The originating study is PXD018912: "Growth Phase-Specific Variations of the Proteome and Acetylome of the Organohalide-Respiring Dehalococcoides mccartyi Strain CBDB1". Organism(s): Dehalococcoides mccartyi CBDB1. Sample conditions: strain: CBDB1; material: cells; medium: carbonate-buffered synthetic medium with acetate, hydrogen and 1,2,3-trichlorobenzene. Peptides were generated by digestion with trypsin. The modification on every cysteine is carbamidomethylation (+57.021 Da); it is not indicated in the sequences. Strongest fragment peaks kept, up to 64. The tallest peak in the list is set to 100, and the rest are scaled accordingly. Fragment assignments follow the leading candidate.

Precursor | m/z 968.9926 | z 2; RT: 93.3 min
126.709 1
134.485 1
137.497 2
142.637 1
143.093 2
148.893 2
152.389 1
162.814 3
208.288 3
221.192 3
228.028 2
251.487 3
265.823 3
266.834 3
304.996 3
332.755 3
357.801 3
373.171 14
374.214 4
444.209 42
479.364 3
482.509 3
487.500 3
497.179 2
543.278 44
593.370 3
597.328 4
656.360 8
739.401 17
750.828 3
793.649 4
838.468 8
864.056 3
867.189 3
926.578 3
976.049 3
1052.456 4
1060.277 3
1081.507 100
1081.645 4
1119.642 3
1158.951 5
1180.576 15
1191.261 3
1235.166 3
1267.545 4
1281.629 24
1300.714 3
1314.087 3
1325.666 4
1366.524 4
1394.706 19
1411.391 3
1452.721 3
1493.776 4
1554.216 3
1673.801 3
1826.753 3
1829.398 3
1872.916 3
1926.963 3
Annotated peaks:
373.171	b3
374.214	y3
444.209	b4
543.278	b5
656.360	b6
739.401	b7-H2O
838.468	b8-H2O
1081.507	y9
1180.576	y10
1281.629	y11
1394.706	y12
1493.776	y13
Candidate: (+43.01)-VTEAVITVPAYFNDAQR
P(correct): 0.40
Next best: -
Observed mass: 1935.971 Da